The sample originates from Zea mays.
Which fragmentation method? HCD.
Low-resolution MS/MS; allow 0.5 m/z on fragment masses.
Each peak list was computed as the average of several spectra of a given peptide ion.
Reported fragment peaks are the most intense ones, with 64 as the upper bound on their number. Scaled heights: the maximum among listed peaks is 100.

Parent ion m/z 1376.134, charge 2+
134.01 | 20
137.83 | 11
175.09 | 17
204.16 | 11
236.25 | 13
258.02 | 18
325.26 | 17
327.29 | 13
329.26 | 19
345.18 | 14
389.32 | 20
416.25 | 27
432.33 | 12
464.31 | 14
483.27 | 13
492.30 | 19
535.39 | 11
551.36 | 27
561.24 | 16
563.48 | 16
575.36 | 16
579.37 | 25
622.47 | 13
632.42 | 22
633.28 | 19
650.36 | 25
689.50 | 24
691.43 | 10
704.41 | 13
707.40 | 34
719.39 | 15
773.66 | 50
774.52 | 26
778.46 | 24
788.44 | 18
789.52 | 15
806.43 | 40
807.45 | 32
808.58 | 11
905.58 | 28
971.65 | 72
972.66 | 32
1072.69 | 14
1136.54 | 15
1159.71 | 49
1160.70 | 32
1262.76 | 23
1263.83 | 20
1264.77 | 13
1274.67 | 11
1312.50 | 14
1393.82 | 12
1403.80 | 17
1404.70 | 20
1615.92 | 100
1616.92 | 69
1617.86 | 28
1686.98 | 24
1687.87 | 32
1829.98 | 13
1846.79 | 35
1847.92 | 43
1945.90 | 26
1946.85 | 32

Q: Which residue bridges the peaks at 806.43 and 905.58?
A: The step is 99.15; valine (V) has residue mass 99.07 and matches it.

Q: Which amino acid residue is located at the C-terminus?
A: The residue is arginine (R).

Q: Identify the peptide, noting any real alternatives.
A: SPC[+57.0215]AYAGVVC[+57.0215]APDEDSTPTPTSVTLR [0.99]

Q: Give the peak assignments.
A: {"y1+": 175.09, "b3-H2O+": 327.29, "b3+": 345.18, "y3+": 389.32, "b4+": 416.25, "a5+": 551.36, "b5-H2O+": 561.24, "y5+": 575.36, "b5+": 579.37, "b6-H2O+": 632.42, "b6+": 650.36, "b7-H2O+": 689.50, "b7+": 707.40, "y7+": 773.66, "y7+ M+1": 774.52, "a8+": 778.46, "b8-H2O+": 788.44, "b8+": 806.43, "b9+": 905.58, "y9+": 971.65, "y9+ M+1": 972.66, "y10+": 1072.69, "b11+": 1136.54, "y11+": 1159.71, "y11+ M+1": 1160.70, "y12+": 1274.67, "y13+": 1403.80, "y15+": 1615.92, "y15+ M+1": 1616.92, "y16+": 1686.98, "y17-NH3+": 1829.98, "y17+": 1846.79, "y17+ M+1": 1847.92, "y18+": 1945.90, "y18+ M+1": 1946.85}